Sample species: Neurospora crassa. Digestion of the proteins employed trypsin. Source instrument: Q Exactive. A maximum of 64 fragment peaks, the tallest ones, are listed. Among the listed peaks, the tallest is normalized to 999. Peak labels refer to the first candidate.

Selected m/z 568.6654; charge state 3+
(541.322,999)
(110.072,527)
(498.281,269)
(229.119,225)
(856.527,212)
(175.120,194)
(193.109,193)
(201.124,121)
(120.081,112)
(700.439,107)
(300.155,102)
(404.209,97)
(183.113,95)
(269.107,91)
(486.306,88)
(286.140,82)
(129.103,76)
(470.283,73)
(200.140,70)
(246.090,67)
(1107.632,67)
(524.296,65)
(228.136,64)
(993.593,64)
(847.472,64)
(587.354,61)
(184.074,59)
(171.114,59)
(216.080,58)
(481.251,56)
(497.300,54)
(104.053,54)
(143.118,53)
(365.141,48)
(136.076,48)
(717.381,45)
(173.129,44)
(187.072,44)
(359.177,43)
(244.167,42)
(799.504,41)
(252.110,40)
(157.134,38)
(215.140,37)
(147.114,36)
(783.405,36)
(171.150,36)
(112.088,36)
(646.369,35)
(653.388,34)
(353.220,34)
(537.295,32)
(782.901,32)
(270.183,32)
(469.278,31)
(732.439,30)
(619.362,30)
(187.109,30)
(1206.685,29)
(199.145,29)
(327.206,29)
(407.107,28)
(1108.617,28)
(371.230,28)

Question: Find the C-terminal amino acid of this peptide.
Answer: That is arginine (R).

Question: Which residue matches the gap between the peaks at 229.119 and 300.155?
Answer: The spacing comes out at 71.036. That corresponds to alanine (A), residue mass 71.037.

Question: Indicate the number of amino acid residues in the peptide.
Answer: 16 residues.

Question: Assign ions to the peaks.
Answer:
- y1, 175.120
- y4, 486.306
- y5, 587.354
- y6, 700.439
- y7, 799.504
- y8, 856.527
- y9, 993.593
- y9^2+, 497.300
- y10, 1107.632
- y12^2+, 653.388
- b2, 229.119
- b3, 300.155
- y4-NH3, 469.278
- a2, 201.124
- int. AVV, 270.183
- int. DAV, 286.140
- int. GVLT, 371.230
- imm. H, 110.072
- imm. R-NH3, 112.088

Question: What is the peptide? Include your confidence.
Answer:
* LDAVVVNHGVLTPITR (very high, 99%)